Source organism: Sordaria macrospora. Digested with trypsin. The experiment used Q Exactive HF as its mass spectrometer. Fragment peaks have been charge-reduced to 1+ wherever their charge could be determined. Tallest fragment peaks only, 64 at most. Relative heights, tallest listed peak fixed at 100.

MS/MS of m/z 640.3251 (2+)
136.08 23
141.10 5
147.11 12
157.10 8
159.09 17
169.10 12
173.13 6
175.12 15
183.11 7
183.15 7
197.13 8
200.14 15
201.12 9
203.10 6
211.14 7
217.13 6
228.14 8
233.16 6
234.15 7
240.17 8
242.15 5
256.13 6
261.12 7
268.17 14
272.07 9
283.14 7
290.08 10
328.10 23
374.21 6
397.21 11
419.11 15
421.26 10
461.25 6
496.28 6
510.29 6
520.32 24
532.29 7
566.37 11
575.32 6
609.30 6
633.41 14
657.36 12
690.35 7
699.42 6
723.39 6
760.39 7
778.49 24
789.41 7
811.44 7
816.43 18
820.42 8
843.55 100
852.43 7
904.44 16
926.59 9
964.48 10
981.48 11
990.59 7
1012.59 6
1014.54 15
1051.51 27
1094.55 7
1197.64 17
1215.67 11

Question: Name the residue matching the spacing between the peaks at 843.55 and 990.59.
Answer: gap=147.04; residue=methionine (M) with oxidation; residue mass=147.04

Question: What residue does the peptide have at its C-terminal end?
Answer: R, that is, arginine.

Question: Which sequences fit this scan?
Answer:
- EC(+57.02)M(+15.99)PLIVFVR [90%]

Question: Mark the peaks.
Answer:
175.12 y1+
272.07 b2-H2O+
290.08 b2+
419.11 b3-H2O+
421.26 y3+
520.32 y4+
633.41 y5+
843.55 y7+
926.59 y8-CH4SO+
990.59 y8+